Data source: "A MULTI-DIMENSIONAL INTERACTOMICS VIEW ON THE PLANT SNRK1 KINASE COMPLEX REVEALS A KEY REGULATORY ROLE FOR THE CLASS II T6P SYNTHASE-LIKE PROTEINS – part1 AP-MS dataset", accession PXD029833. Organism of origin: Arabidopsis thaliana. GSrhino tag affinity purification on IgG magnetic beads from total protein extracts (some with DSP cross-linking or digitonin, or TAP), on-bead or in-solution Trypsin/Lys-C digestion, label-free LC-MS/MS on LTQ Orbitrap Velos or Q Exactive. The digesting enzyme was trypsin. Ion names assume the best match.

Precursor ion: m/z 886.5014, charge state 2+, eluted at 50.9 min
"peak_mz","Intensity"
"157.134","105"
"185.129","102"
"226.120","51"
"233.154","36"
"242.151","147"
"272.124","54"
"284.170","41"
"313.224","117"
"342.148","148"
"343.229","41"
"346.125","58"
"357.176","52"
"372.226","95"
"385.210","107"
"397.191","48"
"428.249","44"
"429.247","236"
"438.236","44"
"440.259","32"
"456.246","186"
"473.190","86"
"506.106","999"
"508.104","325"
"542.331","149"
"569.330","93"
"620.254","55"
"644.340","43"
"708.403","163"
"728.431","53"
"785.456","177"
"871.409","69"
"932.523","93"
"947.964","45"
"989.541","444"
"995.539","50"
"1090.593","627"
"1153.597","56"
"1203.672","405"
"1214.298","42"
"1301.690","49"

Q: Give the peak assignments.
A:
372.226 y3 +PQK
429.247 y4 +G
542.331 y5 +L
728.431 y7 +SV
785.456 y8 +G
932.523 y9 +F
989.541 y10 +G
1090.593 y11 +T
1203.672 y12 +L
185.129 b2 +AI
242.151 b3 +G
456.246 b5 +VD
569.330 b6 +I
438.236 b5-H2O
157.134 a2
428.249 a5
226.120 int PQ
272.124 int GVD
385.210 int IGVD

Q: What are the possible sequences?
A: AIGVDILTGFGSVLGPQK, firm

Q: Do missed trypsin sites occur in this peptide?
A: None present.